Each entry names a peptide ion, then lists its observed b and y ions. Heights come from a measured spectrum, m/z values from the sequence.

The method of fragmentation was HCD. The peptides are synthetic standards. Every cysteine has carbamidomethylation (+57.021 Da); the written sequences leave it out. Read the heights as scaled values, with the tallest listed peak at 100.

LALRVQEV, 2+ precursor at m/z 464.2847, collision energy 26
118.086 / 20% y1, 185.128 / 44% b2, 247.129 / 8% y2, 298.213 / 2% b3
341.224 / 11% b6++, 375.187 / 2% y3, 405.745 / 15% b7++, 454.314 / 14% b4
474.256 / 1% y4, 553.382 / 13% b5, 630.357 / 17% y5, 681.441 / 62% b6
743.441 / 100% y6, 810.483 / 49% b7, 814.478 / 63% y7

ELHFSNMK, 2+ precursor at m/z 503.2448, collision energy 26
147.113 / 10% y1, 243.134 / 3% b2, 278.153 / 4% y2, 380.193 / 16% b3
382.181 / 100% y6++, 392.196 / 3% y3, 438.723 / 15% y7++, 479.228 / 17% y4
527.261 / 2% b4, 626.297 / 38% y5, 728.336 / 3% b6, 763.356 / 17% y6
859.377 / 4% b7

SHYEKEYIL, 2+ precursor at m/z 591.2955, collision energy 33
132.102 / 9% y1, 225.098 / 100% b2, 245.186 / 12% y2, 387.674 / 5% b6++
388.162 / 22% b3, 469.206 / 24% b7++, 517.204 / 16% b4, 525.748 / 6% b8++
547.779 / 4% y8++, 645.299 / 9% b5, 665.387 / 4% y5, 774.342 / 20% b6
794.429 / 3% y6, 937.405 / 31% b7, 957.493 / 6% y7, 1050.489 / 5% b8

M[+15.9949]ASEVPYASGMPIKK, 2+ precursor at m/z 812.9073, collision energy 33
147.113 / 3% y1, 219.080 / 32% b2, 275.208 / 6% y2, 306.112 / 7% b3
435.154 / 24% b4, 485.345 / 33% y4, 534.223 / 8% b5, 546.299 / 8% y10++
616.385 / 2% y5, 673.407 / 3% y6, 760.439 / 10% y7, 831.476 / 9% y8
994.539 / 5% y9, 1091.592 / 100% y10, 1190.660 / 9% y11, 1319.703 / 3% y12
1406.735 / 8% y13, 1477.772 / 2% y14

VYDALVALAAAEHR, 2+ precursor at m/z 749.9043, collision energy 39
175.119 / 43% y1, 263.139 / 22% b2, 312.178 / 53% y2, 378.166 / 85% b3
441.220 / 6% y3, 449.203 / 28% b4, 512.258 / 12% y4, 562.287 / 12% b5
583.295 / 24% y5, 654.332 / 47% y6, 661.356 / 2% b6, 732.393 / 2% b7
767.416 / 42% y7, 838.453 / 100% y8, 937.521 / 74% y9, 1050.605 / 23% y10
1121.643 / 10% y11, 1236.670 / 20% y12, 1399.733 / 2% y13

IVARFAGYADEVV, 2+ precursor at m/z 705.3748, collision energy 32
118.086 / 8% y1, 213.160 / 18% b2, 217.155 / 25% y2, 284.197 / 2% b3
358.216 / 1% b7++, 439.748 / 6% b8++, 440.298 / 6% b4, 475.266 / 4% b9++
532.780 / 18% b10++, 587.366 / 4% b5, 597.301 / 4% b11++, 658.404 / 16% b6
715.425 / 12% b7, 878.488 / 33% b8, 949.525 / 30% b9, 1064.552 / 73% b10
1193.595 / 100% b11, 1197.590 / 6% y11, 1292.663 / 4% b12